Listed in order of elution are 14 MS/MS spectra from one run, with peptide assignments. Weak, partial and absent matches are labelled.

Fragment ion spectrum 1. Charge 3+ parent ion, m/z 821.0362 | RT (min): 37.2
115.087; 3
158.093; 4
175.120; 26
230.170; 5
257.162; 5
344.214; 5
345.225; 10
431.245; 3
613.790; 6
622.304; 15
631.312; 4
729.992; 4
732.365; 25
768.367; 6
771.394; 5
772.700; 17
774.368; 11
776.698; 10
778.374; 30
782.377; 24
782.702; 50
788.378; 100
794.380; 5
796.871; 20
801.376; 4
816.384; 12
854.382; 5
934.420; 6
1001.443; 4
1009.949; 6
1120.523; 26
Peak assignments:
- y_1, 175.120
- y_3, 345.225
- y_7, 732.365
- y_9, 934.420
- y_11, 1120.523
- y_16++, 796.871
- y_17++, 854.382
- b_1, 344.214
- b_2, 431.245
- y_1-NH3, 158.093
- y_2-NH3, 257.162
- b_5-H3PO4, 771.394
- b_10-H3PO4++, 622.304
- b_14-H3PO4++, 816.384
- b_18-H3PO4++, 1009.949
- precursor-H3PO4+++, 788.378
- whole tag, 230.170
Peptide call: [+229.1629]-NSS[+79.9663]RDSGRGDSVSDNGSEAVR 60%; else [+229.1629]-NS[+79.9663]SRDSGRGDSVSDNGSEAVR 30%
The site of the modification is ambiguous.

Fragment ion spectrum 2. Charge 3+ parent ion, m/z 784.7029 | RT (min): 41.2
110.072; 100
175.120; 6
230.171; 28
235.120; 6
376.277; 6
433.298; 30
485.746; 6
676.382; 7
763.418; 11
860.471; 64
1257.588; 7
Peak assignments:
- y_1, 376.277
- y_2, 433.298
- y_4, 676.382
- y_5, 763.418
- y_6, 860.471
- b_10-H3PO4, 1257.588
- internal HP, 235.120
- imm. H, 110.072
- whole tag, 230.171
Peptide call: [+229.1629]-S[+79.9663]NSQENVEASHPSQDGK[+229.1629] 55%; else [+229.1629]-SNS[+79.9663]QENVEASHPSQDGK[+229.1629] 25%; else [+229.1629]-SNSQENVEAS[+79.9663]HPSQDGK[+229.1629] 5%
The site of the modification is ambiguous.

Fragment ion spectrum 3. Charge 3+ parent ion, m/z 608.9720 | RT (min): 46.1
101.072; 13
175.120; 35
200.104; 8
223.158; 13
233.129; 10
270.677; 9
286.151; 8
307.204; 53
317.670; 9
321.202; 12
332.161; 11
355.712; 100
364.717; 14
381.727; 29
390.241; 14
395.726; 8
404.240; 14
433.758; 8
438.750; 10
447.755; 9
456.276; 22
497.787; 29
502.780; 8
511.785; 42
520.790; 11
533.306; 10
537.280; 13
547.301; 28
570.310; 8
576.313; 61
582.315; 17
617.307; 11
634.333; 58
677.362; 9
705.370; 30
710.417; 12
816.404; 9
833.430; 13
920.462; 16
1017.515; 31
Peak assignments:
- y_1, 175.120
- y_4, 537.280
- y_5, 634.333
- y_5++, 317.670
- y_6, 705.370
- y_7, 833.430
- y_8, 920.462
- y_9, 1017.515
- b_4++, 321.202
- y_2-NH3, 286.151
- y_5-NH3, 617.307
- y_7-NH3, 816.404
- b_2-NH3, 456.276
- b_5-H3PO4, 710.417
- b_5-H3PO4++, 355.712
- b_6-H3PO4++, 404.240
- b_7-H3PO4++, 447.755
- b_8-H3PO4++, 511.785
- b_9-H3PO4++, 547.301
- b_11-H3PO4++, 677.362
- precursor-H3PO4+++, 576.313
- internal QA, 200.104
- internal APY, 332.161
- imm. Q, 101.072
Peptide call: [+229.1629]-RSPAS[+79.9663]PSQAPYAQR 98%
Calculated mass: 1823.8883 Da | Cleavages seen: 8 of 13

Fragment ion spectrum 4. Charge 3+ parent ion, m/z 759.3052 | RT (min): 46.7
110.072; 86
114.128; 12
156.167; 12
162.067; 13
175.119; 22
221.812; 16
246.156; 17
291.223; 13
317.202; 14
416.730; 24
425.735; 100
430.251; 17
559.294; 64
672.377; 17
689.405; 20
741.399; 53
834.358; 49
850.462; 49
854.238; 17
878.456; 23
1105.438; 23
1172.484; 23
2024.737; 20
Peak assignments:
- y_1, 175.119
- y_2, 246.156
- y_7, 834.358
- b_2, 430.251
- b_3, 559.294
- b_4, 672.377
- y_10-H3PO4, 1105.438
- b_5-H3PO4, 741.399
- b_6-H3PO4, 878.456
- imm. H, 110.072
Peptide call: [+229.1629]-EAELS[+79.9663]HPSS[+79.9663]DSEENEAR 50%; else [+229.1629]-EAELS[+79.9663]HPS[+79.9663]SDSEENEAR 45%
The site of the modification is ambiguous.

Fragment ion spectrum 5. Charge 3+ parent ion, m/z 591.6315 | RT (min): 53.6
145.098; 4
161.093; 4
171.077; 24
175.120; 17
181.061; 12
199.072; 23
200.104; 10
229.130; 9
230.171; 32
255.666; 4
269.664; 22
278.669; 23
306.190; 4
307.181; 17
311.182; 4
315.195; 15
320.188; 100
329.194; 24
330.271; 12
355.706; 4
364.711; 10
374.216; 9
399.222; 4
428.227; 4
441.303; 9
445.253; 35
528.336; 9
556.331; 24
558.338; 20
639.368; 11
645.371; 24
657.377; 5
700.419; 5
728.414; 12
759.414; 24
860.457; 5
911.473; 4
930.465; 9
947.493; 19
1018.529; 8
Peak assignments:
- y_1, 175.120
- y_3, 374.216
- y_4, 445.253
- y_5, 558.338
- y_6, 645.371
- y_7, 759.414
- y_8, 860.457
- y_9, 947.493
- y_10, 1018.529
- y_2-NH3, 229.130
- y_4-NH3, 428.227
- y_9-NH3, 930.465
- b_2-H3PO4, 199.072
- b_3-H3PO4, 556.331
- b_3-H3PO4++, 278.669
- b_4-H3PO4, 657.377
- b_4-H3PO4++, 329.194
- b_5-H3PO4, 728.414
- b_5-H3PO4++, 364.711
- internal AQ, 200.104
- whole tag, 230.171
Peptide call: [+42.0106]-S[+79.9663]SK[+229.1629]TASTNSIAQAR 50%; else [+42.0106]-SS[+79.9663]K[+229.1629]TASTNSIAQAR 50%
The site of the modification is ambiguous.

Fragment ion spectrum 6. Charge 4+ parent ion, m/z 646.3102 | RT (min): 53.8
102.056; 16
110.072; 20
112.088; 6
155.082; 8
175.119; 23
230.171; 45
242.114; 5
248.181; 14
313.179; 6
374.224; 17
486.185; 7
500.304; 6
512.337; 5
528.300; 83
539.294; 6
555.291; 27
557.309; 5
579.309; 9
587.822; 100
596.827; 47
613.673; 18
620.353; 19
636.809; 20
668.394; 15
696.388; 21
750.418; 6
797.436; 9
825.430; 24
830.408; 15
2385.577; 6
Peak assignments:
- y_1, 175.119
- y_5, 555.291
- y_11++, 636.809
- b_2, 374.224
- b_4, 528.300
- b_6, 696.388
- b_7, 825.430
- y_10-H3PO4++, 539.294
- y_11-H3PO4++, 587.822
- y_16-H3PO4++, 830.408
- a_4, 500.304
- a_6, 668.394
- a_7, 797.436
- internal GP, 155.082
- internal PGS, 242.114
- internal PGSED, 486.185
- imm. E, 102.056
- imm. R-NH3, 112.088
- whole tag, 230.171
Peptide call: [+229.1629]-SGPGPAEPGSEDPPLSRS[+79.9663]PGPER 70%; else [+229.1629]-SGPGPAEPGSEDPPLS[+79.9663]RSPGPER 20%
The site of the modification is ambiguous.

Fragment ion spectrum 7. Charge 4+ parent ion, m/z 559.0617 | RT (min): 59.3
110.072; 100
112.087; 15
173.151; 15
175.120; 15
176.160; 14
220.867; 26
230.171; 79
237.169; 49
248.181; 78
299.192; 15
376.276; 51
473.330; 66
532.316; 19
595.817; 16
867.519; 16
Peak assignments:
- y_1, 376.276
- y_2, 473.330
- y_2++, 237.169
- b_6++, 595.817
- imm. H, 110.072
- whole tag, 230.171
Peptide call: [+229.1629]-S[+79.9663]PTK[+229.1629]THTPSPTSPK[+229.1629] 45%

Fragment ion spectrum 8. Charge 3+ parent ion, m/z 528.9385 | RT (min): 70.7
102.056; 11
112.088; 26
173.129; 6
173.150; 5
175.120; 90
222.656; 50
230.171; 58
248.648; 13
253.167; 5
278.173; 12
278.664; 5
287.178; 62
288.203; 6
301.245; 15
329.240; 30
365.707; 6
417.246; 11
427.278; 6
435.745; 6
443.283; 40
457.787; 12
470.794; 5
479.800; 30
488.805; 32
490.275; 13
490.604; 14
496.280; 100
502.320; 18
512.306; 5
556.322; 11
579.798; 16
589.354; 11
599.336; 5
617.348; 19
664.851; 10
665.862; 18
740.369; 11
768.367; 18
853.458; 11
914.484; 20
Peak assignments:
- y_1, 175.120
- y_3++, 222.656
- y_4++, 287.178
- b_1, 329.240
- b_2, 443.283
- b_4, 617.348
- y_3-NH3, 427.278
- y_4-NH3, 556.322
- y_4-H2O++, 278.173
- y_4-NH3++, 278.664
- y_7-H3PO4++, 435.745
- y_10-H3PO4++, 579.798
- b_3-H2O, 512.306
- b_4-H2O, 599.336
- b_7-H3PO4, 914.484
- a_1, 301.245
- a_3, 502.320
- a_4, 589.354
- precursor-H3PO4+++, 496.280
- imm. E, 102.056
- imm. R-NH3, 112.088
- whole tag, 230.171
Peptide call: [+229.1629]-VNSSLS[+79.9663]DELRR 95%
Calculated mass: 1583.7871 Da | Cleavages seen: 6 of 10

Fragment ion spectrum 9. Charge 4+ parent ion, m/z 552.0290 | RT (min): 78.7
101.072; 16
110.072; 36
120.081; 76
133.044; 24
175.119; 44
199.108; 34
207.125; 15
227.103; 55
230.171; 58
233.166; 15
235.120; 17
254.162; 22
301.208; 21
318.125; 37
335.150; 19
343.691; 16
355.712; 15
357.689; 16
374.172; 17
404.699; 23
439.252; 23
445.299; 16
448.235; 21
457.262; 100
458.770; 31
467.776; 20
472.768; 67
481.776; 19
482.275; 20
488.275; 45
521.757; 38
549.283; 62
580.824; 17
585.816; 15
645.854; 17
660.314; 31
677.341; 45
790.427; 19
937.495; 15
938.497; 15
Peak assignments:
- y_1, 175.119
- y_2, 335.150
- y_3, 448.235
- y_4, 549.283
- y_5, 677.341
- y_6, 790.427
- y_7, 937.495
- b_1, 301.208
- b_5++, 404.699
- b_7++, 521.757
- y_2-NH3, 318.125
- y_5-NH3, 660.314
- b_3-H3PO4, 457.262
- b_5-H3PO4++, 355.712
- b_7-H3PO4++, 472.768
- b_9-H3PO4++, 585.816
- internal PE-CO, 199.108
- internal PH-CO, 207.125
- internal PE, 227.103
- internal PH, 235.120
- internal PR, 254.162
- internal PEF, 374.172
- internal PRPH, 488.275
- imm. Q, 101.072
- imm. H, 110.072
- imm. F, 120.081
- imm. C(cam), 133.044
- whole tag, 230.171
- y_7 isotope, 938.497
Peptide call: [+229.1629]-ASS[+79.9663]PRPHPEFLQTLC[+57.0215]R 75%; else [+229.1629]-AS[+79.9663]SPRPHPEFLQTLC[+57.0215]R 25%
The site of the modification is ambiguous.

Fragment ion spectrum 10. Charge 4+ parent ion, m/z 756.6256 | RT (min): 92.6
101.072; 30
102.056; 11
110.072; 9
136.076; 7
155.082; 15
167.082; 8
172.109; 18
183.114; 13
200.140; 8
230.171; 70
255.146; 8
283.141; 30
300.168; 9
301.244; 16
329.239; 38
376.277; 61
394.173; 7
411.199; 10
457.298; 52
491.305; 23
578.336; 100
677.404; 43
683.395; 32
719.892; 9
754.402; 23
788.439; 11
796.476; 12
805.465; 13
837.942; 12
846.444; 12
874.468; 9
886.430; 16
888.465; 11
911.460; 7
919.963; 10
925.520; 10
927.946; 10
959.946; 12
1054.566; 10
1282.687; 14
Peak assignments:
- y_1, 376.277
- y_2, 491.305
- y_3, 578.336
- y_4, 677.404
- y_5, 805.465
- b_1, 329.239
- b_2, 457.298
- b_4, 683.395
- b_5, 796.476
- b_6, 925.520
- b_7, 1054.566
- b_9, 1282.687
- b_10++, 719.892
- y_5-NH3, 788.439
- b_11-H3PO4++, 754.402
- b_13-H3PO4++, 846.444
- b_13-H2O++, 886.430
- b_14-H3PO4++, 919.963
- b_14-H2O++, 959.946
- a_1, 301.244
- internal PG, 155.082
- internal PGQ, 283.141
- internal PGQQ, 411.199
- imm. Q, 101.072
- imm. E, 102.056
- whole tag, 230.171
Peptide call: [+229.1629]-VQPEIEELDRS[+79.9663]PSM[+15.9949]PGQQVSDK[+229.1629] 95%
Calculated mass: 3022.4724 Da | Cleavages seen: 13 of 21

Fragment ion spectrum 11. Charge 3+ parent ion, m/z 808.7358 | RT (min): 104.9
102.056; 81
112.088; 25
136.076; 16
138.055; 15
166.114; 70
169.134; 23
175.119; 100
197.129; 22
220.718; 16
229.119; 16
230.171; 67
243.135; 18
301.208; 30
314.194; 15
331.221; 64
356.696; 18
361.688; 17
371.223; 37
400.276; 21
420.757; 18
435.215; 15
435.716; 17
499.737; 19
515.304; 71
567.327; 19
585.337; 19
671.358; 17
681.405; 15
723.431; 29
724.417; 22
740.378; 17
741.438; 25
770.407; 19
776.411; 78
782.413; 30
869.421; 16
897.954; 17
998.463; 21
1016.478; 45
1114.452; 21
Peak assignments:
- y_1, 175.119
- y_2, 331.221
- y_2++, 166.114
- y_6, 741.438
- y_6++, 371.223
- y_7++, 420.757
- b_1, 301.208
- b_2, 400.276
- b_3, 515.304
- b_8, 1114.452
- y_2-NH3, 314.194
- y_6-H2O, 723.431
- y_6-NH3, 724.417
- y_13-NH3++, 776.411
- b_5-H3PO4, 671.358
- b_8-H3PO4, 1016.478
- internal VP-CO, 169.134
- internal VP, 197.129
- internal EV, 229.119
- internal EI, 243.135
- internal PVVDR, 567.327
- imm. E, 102.056
- imm. R-NH3, 112.088
- whole tag, 230.171
Peptide call: [+229.1629]-AVDS[+79.9663]SSEEIEVEVPVVDRR 40%; else [+229.1629]-AVDSS[+79.9663]SEEIEVEVPVVDRR 40%; else [+229.1629]-AVDSSS[+79.9663]EEIEVEVPVVDRR 20%
The site of the modification is ambiguous.

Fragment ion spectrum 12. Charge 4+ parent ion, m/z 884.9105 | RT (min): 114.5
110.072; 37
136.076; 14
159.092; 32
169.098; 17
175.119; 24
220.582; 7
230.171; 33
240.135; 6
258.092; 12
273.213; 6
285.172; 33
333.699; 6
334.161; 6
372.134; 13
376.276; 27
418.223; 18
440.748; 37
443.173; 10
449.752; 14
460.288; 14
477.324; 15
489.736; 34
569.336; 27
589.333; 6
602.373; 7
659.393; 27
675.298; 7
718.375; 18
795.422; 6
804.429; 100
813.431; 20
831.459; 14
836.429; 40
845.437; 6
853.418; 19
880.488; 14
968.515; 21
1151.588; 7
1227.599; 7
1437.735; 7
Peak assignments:
- y_1, 175.119
- y_4, 460.288
- y_5, 589.333
- y_6, 718.375
- y_7, 831.459
- y_8, 968.515
- y_11, 1227.599
- b_3++, 334.161
- b_6++, 489.736
- b_9++, 675.298
- b_3-H3PO4, 569.336
- b_3-H3PO4++, 285.172
- b_4-H3PO4++, 333.699
- b_6-H3PO4, 880.488
- b_6-H3PO4++, 440.748
- internal PC[+57.0215], 258.092
- internal PC[+57.0215]N, 372.134
- internal PC[+57.0215]NA, 443.173
- imm. H, 110.072
- imm. W, 159.092
- whole tag, 230.171
Peptide call: [+229.1629]-RNS[+79.9663]PVDPC[+57.0215]NALEWSSGETSGDHIEEATIR 90%
Calculated mass: 3535.5878 Da | Cleavages seen: 10 of 28

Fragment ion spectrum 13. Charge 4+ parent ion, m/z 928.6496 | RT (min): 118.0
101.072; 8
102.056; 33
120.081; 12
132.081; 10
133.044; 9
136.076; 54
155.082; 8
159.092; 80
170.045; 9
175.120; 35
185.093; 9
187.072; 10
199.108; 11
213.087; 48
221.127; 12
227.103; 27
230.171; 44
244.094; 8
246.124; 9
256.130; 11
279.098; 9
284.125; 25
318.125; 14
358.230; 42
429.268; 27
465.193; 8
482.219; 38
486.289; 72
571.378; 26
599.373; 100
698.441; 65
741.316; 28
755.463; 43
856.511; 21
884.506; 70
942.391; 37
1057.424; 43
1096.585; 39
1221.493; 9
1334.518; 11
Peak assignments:
- y_1, 175.120
- y_3, 482.219
- y_5, 741.316
- y_7, 942.391
- y_8, 1057.424
- y_10, 1334.518
- b_1, 358.230
- b_2, 429.268
- b_3, 486.289
- b_4, 599.373
- b_5, 698.441
- b_6, 755.463
- b_7, 884.506
- b_9, 1096.585
- y_2-NH3, 318.125
- y_3-NH3, 465.193
- a_4, 571.378
- a_7, 856.511
- internal PG, 155.082
- internal PD-CO, 185.093
- internal GE, 187.072
- internal EP-CO, 199.108
- internal PD, 213.087
- internal EP, 227.103
- internal PGT, 256.130
- internal YD, 279.098
- internal GEP, 284.125
- imm. Q, 101.072
- imm. E, 102.056
- imm. F, 120.081
- imm. C(cam), 133.044
- imm. Y, 136.076
- imm. W, 159.092
- whole tag, 230.171
Peptide call: [+229.1629]-QAGLVGEPDPEGSS[+79.9663]PGTSESWNYDSNC[+57.0215]VFC[+57.0215]R 50%; else [+229.1629]-QAGLVGEPDPEGS[+79.9663]SPGTSESWNYDSNC[+57.0215]VFC[+57.0215]R 10%; else [+229.1629]-QAGLVGEPDPEGSSPGTS[+79.9663]ESWNYDSNC[+57.0215]VFC[+57.0215]R 10%; else [+229.1629]-QAGLVGEPDPEGSSPGTSES[+79.9663]WNYDSNC[+57.0215]VFC[+57.0215]R 10%
The site of the modification is ambiguous.

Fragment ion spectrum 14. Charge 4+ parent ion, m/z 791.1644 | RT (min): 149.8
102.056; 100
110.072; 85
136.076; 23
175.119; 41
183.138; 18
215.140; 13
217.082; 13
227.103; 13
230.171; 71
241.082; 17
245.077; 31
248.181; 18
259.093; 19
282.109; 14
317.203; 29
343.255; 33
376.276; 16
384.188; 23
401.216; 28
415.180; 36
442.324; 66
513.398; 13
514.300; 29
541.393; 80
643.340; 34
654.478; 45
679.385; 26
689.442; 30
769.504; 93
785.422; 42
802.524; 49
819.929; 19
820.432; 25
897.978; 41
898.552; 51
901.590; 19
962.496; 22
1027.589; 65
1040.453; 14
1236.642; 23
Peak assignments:
- y_1, 175.119
- y_3, 401.216
- y_4, 514.300
- y_5, 643.340
- y_9++, 679.385
- y_11++, 785.422
- b_1, 343.255
- b_2, 442.324
- b_3, 541.393
- b_4, 654.478
- b_5, 769.504
- b_6, 898.552
- b_7, 1027.589
- y_3-NH3, 384.188
- y_12-H3PO4++, 819.929
- y_14-H3PO4++, 897.978
- y_15-H3PO4++, 962.496
- a_3, 513.398
- internal DE-CO, 217.082
- internal PE, 227.103
- internal EE-H2O, 241.082
- internal DE, 245.077
- internal EE, 259.093
- imm. E, 102.056
- whole tag, 230.171
- y_12-H3PO4++ isotope, 820.432
Peptide call: [+229.1629]-LVVLDEELEGVS[+79.9663]PDELK[+229.1629]DELPER 99%
Calculated mass: 3160.6198 Da | Cleavages seen: 13 of 22

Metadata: Sample: Mus musculus. The sample: method: TMT labelled, phosphopeptide enrichment, LC-MS/MS. Peptides were produced with trypsin as the protease. Peptide fragmentation: HCD.